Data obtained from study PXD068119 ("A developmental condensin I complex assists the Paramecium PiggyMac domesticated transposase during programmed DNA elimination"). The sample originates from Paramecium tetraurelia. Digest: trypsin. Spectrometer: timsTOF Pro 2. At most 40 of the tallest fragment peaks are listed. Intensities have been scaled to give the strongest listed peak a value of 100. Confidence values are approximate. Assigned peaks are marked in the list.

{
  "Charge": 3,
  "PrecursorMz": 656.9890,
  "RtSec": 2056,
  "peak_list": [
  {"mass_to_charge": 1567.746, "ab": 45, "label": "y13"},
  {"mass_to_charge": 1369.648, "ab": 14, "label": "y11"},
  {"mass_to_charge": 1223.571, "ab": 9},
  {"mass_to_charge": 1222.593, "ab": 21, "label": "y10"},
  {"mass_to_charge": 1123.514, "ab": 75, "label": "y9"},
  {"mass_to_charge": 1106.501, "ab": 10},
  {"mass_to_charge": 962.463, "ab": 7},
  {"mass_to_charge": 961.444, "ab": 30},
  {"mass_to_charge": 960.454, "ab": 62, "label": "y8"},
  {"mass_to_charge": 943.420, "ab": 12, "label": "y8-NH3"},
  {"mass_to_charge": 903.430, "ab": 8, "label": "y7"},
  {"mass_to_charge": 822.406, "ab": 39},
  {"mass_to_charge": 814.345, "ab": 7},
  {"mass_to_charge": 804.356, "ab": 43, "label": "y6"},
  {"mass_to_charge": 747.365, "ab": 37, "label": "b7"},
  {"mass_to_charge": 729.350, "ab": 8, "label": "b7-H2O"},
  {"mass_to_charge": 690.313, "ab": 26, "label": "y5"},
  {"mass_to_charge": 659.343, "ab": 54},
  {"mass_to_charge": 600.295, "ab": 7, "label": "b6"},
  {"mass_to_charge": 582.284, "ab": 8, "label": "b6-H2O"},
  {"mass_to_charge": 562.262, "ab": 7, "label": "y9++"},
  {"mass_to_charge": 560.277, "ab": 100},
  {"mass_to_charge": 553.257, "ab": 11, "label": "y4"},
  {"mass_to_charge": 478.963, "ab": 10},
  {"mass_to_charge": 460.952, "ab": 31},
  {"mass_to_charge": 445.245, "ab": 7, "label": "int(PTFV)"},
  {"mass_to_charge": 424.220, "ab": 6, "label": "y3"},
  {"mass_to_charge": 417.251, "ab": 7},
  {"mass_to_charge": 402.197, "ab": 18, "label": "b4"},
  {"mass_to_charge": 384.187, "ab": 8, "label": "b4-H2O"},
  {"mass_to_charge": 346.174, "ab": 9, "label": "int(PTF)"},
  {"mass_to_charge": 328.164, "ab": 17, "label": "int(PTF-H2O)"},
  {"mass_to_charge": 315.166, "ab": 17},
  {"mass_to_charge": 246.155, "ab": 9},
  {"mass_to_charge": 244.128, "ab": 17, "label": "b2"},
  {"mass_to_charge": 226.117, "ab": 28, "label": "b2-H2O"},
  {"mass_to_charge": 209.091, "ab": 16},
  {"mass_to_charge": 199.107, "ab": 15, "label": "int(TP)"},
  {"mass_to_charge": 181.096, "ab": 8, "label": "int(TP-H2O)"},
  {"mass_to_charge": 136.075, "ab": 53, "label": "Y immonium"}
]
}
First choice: DKGTPTFVYGVNHENYK 99%
Modifications: none | Formula: C89H129N23O28 | Precursor mass error: +3.8 ppm | Cleavages seen: 11 of 16 | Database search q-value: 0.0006 | Residues the ladder does not order: D1-K2, G3-T4, P5-T6, N15-K17